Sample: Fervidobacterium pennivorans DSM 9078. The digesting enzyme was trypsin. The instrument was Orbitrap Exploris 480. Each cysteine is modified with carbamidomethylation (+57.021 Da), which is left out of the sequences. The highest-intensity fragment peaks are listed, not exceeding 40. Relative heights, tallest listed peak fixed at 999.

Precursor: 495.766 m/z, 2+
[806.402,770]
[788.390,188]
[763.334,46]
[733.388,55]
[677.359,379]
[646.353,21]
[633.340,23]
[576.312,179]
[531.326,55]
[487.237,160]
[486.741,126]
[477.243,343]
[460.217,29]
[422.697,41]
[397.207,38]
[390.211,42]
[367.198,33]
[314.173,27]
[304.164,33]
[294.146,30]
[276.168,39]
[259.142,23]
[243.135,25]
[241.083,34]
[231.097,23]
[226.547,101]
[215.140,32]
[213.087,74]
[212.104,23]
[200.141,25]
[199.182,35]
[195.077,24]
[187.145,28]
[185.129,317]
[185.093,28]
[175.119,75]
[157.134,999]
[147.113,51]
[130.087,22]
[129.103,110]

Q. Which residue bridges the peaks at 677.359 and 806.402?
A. Gap of 129.043 observed, consistent with residue mass 129.043 for glutamate (E).

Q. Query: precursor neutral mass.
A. Computed: 989.517 Da. Method: (m/z − 1.00728) × 2.

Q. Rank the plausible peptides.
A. AIETVSNTR [secure]

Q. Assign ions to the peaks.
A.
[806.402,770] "y7"
[788.390,188] "y7-H2O"
[763.334,46] "?"
[733.388,55] "?"
[677.359,379] "y6"
[646.353,21] "?"
[633.340,23] "?"
[576.312,179] "y5"
[531.326,55] "?"
[487.237,160] "?"
[486.741,126] "?"
[477.243,343] "y4"
[460.217,29] "y4-NH3"
[422.697,41] "?"
[397.207,38] "b4-H2O"
[390.211,42] "y3"
[367.198,33] "?"
[314.173,27] "b3"
[304.164,33] "?"
[294.146,30] "?"
[276.168,39] "y2"
[259.142,23] "y2-NH3"
[243.135,25] "internal-IE"
[241.083,34] "?"
[231.097,23] "internal-ET"
[226.547,101] "?"
[215.140,32] "internal-IE-CO"
[213.087,74] "internal-ET-H2O"
[212.104,23] "?"
[200.141,25] "?"
[199.182,35] "?"
[195.077,24] "?"
[187.145,28] "?"
[185.129,317] "b2"
[185.093,28] "?"
[175.119,75] "y1"
[157.134,999] "a2"
[147.113,51] "?"
[130.087,22] "?"
[129.103,110] "?"

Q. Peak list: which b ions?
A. b2 and b3.

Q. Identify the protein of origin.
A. Flagellin (Ferpe_1847, H9UEF4), residues 187 to 195.